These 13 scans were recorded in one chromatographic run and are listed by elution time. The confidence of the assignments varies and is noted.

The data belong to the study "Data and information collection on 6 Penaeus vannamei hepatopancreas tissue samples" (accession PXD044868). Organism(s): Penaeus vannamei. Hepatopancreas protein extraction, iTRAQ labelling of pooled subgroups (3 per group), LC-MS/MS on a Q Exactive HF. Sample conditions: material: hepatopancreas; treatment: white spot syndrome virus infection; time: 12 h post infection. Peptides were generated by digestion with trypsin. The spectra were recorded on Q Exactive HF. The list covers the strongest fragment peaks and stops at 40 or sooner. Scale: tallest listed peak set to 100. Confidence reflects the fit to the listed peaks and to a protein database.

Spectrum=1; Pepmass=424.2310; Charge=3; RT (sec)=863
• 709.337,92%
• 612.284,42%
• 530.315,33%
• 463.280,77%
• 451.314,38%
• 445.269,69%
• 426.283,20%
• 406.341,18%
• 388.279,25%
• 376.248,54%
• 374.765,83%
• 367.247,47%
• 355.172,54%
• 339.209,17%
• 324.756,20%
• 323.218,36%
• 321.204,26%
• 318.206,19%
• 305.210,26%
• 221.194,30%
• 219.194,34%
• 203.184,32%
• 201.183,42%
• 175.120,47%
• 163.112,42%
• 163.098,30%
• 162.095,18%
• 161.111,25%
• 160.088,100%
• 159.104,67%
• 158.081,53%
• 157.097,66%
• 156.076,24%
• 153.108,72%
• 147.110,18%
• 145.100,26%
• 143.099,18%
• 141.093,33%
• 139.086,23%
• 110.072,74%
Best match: [iTRAQ8plex]-ASVPGNHER 99%
Elemental formula: C46[13C]7H87N18[15N]O17; Precursor mass error: -1.6 ppm; Intensity explained: 32%
Fragment matches:
* 110.072 = immonium H
* 175.120 = y1
* 305.210 = cleaved tag
* 355.172 = y6(2+)
* 376.248 = b1
* 445.269 = b2-18
* 463.280 = b2
* 612.284 = y5
* 709.337 = y6

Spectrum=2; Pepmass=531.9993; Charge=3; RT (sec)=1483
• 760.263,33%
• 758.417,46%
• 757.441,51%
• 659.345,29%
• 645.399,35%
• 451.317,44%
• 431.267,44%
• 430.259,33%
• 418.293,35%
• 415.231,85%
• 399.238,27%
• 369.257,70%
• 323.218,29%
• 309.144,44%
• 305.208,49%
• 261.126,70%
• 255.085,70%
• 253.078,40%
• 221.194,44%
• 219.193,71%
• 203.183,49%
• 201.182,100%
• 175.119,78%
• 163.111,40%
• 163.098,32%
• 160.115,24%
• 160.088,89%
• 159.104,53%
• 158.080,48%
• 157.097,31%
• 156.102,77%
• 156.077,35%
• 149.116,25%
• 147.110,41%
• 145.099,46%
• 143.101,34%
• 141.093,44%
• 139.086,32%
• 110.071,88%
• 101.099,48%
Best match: [iTRAQ8plex]-K[iTRAQ8plex]VVAVGEGAR 65%
Fragment matches:
* 175.119 = y1
* 369.257 = b1(2+)
* 659.345 = y7
* 758.417 = y8

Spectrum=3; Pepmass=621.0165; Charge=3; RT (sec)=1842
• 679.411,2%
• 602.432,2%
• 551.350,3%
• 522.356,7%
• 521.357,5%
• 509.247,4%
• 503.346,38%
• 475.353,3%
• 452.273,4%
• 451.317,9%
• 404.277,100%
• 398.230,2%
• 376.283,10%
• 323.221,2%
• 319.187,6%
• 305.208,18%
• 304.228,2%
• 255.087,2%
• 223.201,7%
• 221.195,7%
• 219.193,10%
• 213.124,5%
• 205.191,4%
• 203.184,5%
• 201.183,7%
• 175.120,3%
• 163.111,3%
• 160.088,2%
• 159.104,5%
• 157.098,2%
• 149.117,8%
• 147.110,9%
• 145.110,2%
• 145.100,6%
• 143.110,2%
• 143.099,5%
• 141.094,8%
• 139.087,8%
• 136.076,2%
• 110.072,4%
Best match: [iTRAQ8plex]-FVQSN[Deamidated]TQEVAK[iTRAQ8plex] picked at isotope +1 20% or [iTRAQ8plex]-FVQSNTQ[Deamidated]EVAK[iTRAQ8plex] picked at isotope +1 5%
Fragment matches, taking the likeliest candidate:
* 451.317 = y1
* 522.356 = y2
* 551.350 = b2
* 679.411 = b3

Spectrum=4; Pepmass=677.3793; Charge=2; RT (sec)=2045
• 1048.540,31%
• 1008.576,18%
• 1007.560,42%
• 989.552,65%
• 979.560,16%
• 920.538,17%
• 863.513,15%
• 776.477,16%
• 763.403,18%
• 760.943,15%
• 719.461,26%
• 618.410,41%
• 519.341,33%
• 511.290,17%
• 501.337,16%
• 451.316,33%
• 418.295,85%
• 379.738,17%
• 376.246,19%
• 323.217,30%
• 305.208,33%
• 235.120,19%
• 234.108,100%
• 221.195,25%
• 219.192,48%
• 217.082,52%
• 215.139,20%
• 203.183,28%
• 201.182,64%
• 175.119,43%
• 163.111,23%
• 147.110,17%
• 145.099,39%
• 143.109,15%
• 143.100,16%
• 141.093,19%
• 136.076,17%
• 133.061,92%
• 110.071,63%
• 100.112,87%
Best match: [iTRAQ8plex]-ITVTGSGSITN 99%
Elemental formula: C50[13C]7H100N15[15N]O21; Precursor mass error: -1.0 ppm; Intensity explained: 45%
Fragment matches:
* 133.061 = y1
* 215.139 = int IT
* 217.082 = y2-17
* 234.108 = y2
* 418.295 = b1
* 501.337 = b2-18
* 519.341 = b2
* 618.410 = b3
* 719.461 = b4
* 776.477 = b5
* 863.513 = b6
* 920.538 = b7
* 989.552 = b8-18
* 1007.560 = b8

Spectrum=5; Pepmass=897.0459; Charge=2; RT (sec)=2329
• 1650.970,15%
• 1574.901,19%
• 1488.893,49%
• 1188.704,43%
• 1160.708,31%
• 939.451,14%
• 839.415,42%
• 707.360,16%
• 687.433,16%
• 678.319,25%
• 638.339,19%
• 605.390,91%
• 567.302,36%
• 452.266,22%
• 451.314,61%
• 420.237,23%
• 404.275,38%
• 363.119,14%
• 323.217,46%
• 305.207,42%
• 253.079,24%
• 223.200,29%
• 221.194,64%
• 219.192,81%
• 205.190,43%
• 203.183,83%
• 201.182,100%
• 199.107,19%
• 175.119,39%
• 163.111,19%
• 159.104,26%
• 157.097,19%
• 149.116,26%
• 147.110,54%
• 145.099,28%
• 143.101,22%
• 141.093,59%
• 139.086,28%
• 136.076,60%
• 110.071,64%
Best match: [iTRAQ8plex]-DRIPGFVVPGK[iTRAQ8plex] 25%
Fragment matches:
* 420.237 = b1
* 451.314 = y1
* 605.390 = y3
* 687.433 = y10(2+)
* 1160.708 = a8
* 1188.704 = b8

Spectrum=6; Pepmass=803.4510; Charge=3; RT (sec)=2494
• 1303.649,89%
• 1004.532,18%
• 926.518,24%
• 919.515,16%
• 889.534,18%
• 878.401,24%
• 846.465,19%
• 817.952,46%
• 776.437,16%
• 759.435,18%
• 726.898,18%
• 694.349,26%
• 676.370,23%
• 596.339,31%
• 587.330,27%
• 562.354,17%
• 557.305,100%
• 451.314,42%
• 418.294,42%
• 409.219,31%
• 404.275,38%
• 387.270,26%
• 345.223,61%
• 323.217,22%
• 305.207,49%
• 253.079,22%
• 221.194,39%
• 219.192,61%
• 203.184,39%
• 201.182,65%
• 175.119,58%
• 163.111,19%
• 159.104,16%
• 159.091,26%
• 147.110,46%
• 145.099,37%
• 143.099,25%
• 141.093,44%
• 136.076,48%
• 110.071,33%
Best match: [iTRAQ8plex]-IGSLVDVNNSK[iTRAQ8plex]DPDGLR picked at isotope +1 40% or [iTRAQ8plex]-IGSLVDVNN[Deamidated]SK[iTRAQ8plex]DPDGLR 15% or [iTRAQ8plex]-IGSLVDVN[Deamidated]NSK[iTRAQ8plex]DPDGLR 10%
Fragment matches, taking the likeliest candidate:
* 175.119 = y1
* 345.223 = y3
* 418.294 = b1
* 557.305 = y5
* 562.354 = b3
* 587.330 = y8-18(2+)
* 596.339 = y8(2+)
* 889.534 = b6

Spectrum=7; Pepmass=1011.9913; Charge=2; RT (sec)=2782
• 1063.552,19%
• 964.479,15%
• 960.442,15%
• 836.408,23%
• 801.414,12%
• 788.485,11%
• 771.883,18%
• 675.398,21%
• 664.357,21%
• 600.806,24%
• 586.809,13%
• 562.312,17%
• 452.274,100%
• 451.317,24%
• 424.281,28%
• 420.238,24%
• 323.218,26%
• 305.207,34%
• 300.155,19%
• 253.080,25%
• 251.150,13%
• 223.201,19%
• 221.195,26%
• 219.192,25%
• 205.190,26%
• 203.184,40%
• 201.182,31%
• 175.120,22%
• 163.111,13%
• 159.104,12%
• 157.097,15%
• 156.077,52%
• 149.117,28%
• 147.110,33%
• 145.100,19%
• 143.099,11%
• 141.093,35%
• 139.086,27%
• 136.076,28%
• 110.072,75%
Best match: [iTRAQ8plex]-FPDHYVHLGGDEVSF 99%
Elemental formula: C87[13C]7H131N22[15N]O27; Precursor mass error: -5.4 ppm; Intensity explained: 36%
Fragment matches:
* 110.072 = immonium H
* 136.076 = immonium Y
* 424.281 = a1
* 452.274 = b1
* 600.806 = b7(2+)
* 664.357 = b3
* 771.883 = b11(2+)
* 801.414 = b4
* 836.408 = b12(2+)
* 960.442 = y9
* 964.479 = b5
* 1063.552 = b6

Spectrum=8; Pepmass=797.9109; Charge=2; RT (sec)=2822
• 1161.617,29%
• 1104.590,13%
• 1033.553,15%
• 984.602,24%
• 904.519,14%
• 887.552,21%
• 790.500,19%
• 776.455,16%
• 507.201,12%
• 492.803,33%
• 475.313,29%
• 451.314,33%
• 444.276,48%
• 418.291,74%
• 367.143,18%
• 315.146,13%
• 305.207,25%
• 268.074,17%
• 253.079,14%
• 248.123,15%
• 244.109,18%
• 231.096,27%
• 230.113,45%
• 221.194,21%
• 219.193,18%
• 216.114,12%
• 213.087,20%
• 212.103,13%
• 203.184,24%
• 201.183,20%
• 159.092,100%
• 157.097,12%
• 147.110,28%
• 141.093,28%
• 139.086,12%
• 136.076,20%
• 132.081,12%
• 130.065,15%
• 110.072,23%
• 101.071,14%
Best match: [iTRAQ8plex]-LGPGFQEAGWQT 99%
Elemental formula: C66[13C]7H107N18[15N]O21; Precursor mass error: -1.4 ppm; Intensity explained: 42%
Fragment matches:
* 101.071 = immonium Q
* 159.092 = immonium W
* 212.103 = int GPG
* 230.113 = y2-18
* 231.096 = y2-17
* 248.123 = y2
* 418.291 = b1
* 475.313 = b2
* 776.455 = b5
* 904.519 = b6
* 1033.553 = b7
* 1104.590 = b8
* 1161.617 = b9

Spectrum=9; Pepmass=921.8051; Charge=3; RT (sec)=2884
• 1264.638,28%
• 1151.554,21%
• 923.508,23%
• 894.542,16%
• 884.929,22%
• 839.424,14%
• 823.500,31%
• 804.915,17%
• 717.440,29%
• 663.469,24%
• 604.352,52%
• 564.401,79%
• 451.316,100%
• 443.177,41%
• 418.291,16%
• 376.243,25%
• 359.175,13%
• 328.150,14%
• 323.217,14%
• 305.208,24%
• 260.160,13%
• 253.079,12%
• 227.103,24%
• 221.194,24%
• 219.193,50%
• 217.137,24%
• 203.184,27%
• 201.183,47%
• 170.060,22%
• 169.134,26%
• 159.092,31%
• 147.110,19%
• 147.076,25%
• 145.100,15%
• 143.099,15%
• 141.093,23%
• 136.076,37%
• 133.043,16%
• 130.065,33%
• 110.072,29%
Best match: LMNLDQEHLGIPETDYAC[Carbamidomethyl]VIK[iTRAQ8plex] 90%
Elemental formula: C114[13C]7H195N30[15N]O38S2; Precursor mass error: +0.3 ppm; Intensity explained: 42%
Fragment matches:
* 110.072 = immonium H
* 133.043 = immonium C(cam)
* 136.076 = immonium Y
* 217.137 = a2
* 328.150 = int PET
* 359.175 = b3
* 443.177 = int PETD
* 451.316 = y1
* 564.401 = y2
* 663.469 = y3
* 823.500 = y4
* 894.542 = y5
* 1151.554 = b10
* 1264.638 = b11

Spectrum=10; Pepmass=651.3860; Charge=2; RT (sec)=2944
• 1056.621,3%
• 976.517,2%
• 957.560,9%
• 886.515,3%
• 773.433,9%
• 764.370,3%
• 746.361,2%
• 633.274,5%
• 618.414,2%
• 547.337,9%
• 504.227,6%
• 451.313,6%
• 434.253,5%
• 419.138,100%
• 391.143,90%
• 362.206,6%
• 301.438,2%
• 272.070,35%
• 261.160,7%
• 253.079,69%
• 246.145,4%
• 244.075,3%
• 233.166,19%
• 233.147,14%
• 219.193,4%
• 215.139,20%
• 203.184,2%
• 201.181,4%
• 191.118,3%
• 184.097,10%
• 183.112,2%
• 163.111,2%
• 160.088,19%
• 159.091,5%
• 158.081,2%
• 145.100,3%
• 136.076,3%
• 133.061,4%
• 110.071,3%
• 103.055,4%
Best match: [iTRAQ8plex]-EIPEIAVIN 90%
Elemental formula: C52[13C]7H100N13[15N]O18; Precursor mass error: +2.2 ppm; Intensity explained: 9%
Fragment matches:
* 133.061 = y1
* 246.145 = y2
* 434.253 = b1
* 547.337 = b2
* 773.433 = b4
* 886.515 = b5
* 957.560 = b6
* 1056.621 = b7

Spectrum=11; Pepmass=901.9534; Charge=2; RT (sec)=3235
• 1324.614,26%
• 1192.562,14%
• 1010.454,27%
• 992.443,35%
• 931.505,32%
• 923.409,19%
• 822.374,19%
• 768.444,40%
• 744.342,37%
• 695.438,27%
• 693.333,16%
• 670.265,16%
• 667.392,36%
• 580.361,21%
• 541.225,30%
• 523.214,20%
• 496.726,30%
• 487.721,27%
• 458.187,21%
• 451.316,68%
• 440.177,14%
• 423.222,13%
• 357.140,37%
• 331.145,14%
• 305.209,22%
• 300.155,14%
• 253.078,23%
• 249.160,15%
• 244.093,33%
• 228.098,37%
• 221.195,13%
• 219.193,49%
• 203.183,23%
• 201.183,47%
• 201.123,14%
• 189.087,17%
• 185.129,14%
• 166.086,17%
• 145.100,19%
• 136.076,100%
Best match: [iTRAQ8plex]-TGDDETSLSNYLAL 90%
Elemental formula: C70[13C]7H123N18[15N]O30; Precursor mass error: +1.9 ppm; Intensity explained: 25%
Fragment matches:
* 136.076 = immonium Y
* 185.129 = y2-18
* 305.209 = cleaved tag
* 693.333 = b4
* 822.374 = b5
* 992.443 = b7-18
* 1010.454 = b7
* 1192.562 = b9-18
* 1324.614 = b10

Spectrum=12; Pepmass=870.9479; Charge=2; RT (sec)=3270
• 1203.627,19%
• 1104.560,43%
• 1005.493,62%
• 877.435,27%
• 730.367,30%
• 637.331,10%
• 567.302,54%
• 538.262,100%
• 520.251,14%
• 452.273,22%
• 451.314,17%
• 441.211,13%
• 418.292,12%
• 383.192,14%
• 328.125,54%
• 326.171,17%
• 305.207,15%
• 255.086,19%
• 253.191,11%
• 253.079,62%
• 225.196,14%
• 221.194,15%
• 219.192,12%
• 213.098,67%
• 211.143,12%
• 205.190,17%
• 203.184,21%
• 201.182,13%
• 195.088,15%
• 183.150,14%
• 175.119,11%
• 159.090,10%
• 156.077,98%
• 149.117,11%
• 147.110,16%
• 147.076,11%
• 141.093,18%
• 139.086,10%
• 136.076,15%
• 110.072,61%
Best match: [iTRAQ8plex]-FDYFQVVPLDGH 99%
Elemental formula: C76[13C]7H117N18[15N]O22; Precursor mass error: -0.8 ppm; Intensity explained: 71%
Fragment matches:
* 110.072 = immonium H
* 136.076 = immonium Y
* 156.077 = y1
* 183.150 = int PL-28
* 195.088 = y2-18
* 211.143 = int PL
* 213.098 = y2
* 326.171 = int PLD
* 328.125 = y3
* 383.192 = int PLDG
* 441.211 = y4
* 452.273 = b1
* 520.251 = y5-18
* 538.262 = y5
* 567.302 = b2
* 637.331 = y6
* 730.367 = b3
* 877.435 = b4
* 1005.493 = b5
* 1104.560 = b6
* 1203.627 = b7

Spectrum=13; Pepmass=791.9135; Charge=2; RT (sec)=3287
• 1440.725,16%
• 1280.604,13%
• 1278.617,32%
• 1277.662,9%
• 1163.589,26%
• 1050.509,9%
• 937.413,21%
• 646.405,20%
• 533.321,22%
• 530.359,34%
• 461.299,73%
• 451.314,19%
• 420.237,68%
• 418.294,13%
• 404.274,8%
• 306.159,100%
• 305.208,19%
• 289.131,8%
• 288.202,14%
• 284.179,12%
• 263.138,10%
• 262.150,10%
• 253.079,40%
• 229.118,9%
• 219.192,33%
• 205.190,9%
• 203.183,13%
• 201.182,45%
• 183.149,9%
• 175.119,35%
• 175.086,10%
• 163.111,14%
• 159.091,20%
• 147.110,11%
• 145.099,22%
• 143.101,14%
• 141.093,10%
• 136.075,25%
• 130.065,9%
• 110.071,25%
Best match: [iTRAQ8plex]-DLISW[Oxidation]INDMR 70%
Fragment matches:
* 159.091 = immonium W
* 175.119 = y1
* 289.131 = y2-17
* 306.159 = y2
* 420.237 = b1
* 533.321 = b2
* 646.405 = b3
* 937.413 = y7
* 1050.509 = y8
* 1163.589 = y9
* 1277.662 = b8